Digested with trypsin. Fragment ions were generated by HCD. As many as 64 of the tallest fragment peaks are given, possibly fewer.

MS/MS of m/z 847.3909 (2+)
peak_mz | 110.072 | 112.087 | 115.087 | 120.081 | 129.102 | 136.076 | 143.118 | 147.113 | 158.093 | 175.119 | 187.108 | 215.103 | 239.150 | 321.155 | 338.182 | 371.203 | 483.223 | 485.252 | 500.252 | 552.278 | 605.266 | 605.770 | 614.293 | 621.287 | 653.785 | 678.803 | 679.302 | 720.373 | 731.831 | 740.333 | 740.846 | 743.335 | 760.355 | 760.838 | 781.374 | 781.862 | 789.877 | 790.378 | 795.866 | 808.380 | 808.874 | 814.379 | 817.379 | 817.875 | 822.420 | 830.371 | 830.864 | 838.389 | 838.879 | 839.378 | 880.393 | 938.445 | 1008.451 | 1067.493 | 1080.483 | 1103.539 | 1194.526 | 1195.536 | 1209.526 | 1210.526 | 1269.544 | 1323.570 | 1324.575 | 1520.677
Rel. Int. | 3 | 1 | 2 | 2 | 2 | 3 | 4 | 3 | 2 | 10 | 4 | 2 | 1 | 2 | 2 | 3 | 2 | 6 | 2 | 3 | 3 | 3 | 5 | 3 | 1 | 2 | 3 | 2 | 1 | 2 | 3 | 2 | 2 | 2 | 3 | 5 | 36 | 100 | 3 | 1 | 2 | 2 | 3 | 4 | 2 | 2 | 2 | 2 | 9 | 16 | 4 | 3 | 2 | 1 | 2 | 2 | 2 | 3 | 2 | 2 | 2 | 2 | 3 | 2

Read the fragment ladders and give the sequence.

Given a precursor m/z of 847.3909 and a charge of 2+, the neutral mass equals 1692.767 Da.

y series, C-terminal residue first, counted from water plus a proton (19.018):
y1 175.119: +156.101 = R
y2 338.182: +163.063 = Y
y3 485.252: +147.070 = F
y4 614.293: +129.041 = E
y5 743.335: +129.042 = E
y6 880.393: +137.058 = H
y7 1008.451: +128.058 = Q
y8 1194.526: +186.075 = W
y9 1323.570: +129.044 = E
From: last y ion; to: whole peptide (MH+); difference: 370.20 = unidentified residues

Beginning at a proton (1.007), read the b ions from the N-terminus:
b2 215.103: +214.096 = possibly D + V
b3 371.203: +156.100 = R
b ion 814.379: +443.176 = unidentified residues
b ion 1080.483: +266.104 = possibly E + H
b ion 1209.526: +129.043 = E
Gap between the last b ion and the whole peptide (MH+, less water): 466.24 = unidentified residues

Putting the steps together: <gap 214.096>REWQHEEFYR. This is not a full sequence.

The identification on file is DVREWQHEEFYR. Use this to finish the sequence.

DV accounts for the 214.096 gap (calc. 214.095).
Calculated mass 1692.764 Da; observed 1692.767 Da.

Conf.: confident
Peak identities: 175.119 -> y1, 338.182 -> y2, 485.252 -> y3, 614.293 -> y4, 743.335 -> y5, 880.393 -> y6, 1008.451 -> y7, 1194.526 -> y8, 1323.570 -> y9, 740.333 -> y10²⁺, 789.877 -> y11²⁺, 215.103 -> b2, 371.203 -> b3, 814.379 -> b6, 1080.483 -> b8, 1209.526 -> b9, 605.266 -> b9²⁺, 678.803 -> b10²⁺, 158.093 -> y1-NH3, 321.155 -> y2-NH3, 653.785 -> y9-NH3²⁺, 731.831 -> y10-NH3²⁺, 483.223 -> b4-NH3, 187.108 -> a2, 838.389 -> parent-H2O²⁺, 838.879 -> parent-NH3²⁺, 110.072 -> imm(H), 112.087 -> imm(R-NH3), 120.081 -> imm(F), 136.076 -> imm(Y), 605.770 -> b9²⁺ 13C, 839.378 -> parent-NH3²⁺ 13C, 1195.536 -> y8 13C, 1210.526 -> b9 13C